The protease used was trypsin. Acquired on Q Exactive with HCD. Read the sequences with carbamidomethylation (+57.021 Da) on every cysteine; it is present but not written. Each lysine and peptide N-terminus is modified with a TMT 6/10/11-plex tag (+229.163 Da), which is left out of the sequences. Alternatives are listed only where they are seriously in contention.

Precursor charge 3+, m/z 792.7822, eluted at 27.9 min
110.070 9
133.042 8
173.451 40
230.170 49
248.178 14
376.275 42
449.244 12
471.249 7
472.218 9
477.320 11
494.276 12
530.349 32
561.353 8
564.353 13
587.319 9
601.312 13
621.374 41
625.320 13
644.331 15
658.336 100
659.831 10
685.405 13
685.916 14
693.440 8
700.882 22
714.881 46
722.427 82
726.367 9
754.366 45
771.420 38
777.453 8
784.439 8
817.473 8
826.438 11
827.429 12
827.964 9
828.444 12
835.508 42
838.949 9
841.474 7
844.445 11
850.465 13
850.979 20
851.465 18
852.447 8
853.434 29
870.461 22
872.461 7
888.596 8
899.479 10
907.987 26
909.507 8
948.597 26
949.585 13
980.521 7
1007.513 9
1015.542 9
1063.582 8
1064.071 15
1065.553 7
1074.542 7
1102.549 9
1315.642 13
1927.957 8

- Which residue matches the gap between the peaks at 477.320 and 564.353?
  The residue matching the gap of 87.033 is serine (S), residue mass 87.032.

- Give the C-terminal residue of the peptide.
  Lysine, K.

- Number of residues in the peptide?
  17 residues in total.

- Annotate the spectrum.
  whole tag (230.17); y_1 (376.28); b_6^2 (471.25); int PPYN (472.22); y_2 (477.32); y_3 (564.35); b_8^2 (601.31); y_4 (621.37); b_9^2 (658.34); b_10^2 (714.88); y_5 (722.43); b_4-NH3 (726.37); b_11^2 (771.42); y_13^2 (817.47); b_5-H2O (826.44); b_5-NH3 (827.43); b_12^2 (827.96); y_6 (835.51); b_5 (844.45); y_7 (948.60); b_9 (1315.64)

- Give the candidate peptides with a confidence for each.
  REPMTPPYNILITGSTK
Certainty: 0.99
Also possible: -

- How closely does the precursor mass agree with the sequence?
  Calculation gives m/z 792.7836, hence an error of -1.7 ppm.

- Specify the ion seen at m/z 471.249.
  The peak at m/z 471.249 is the ion b_6^2, which here means the first 6 residues (REPMTP), charge 2+.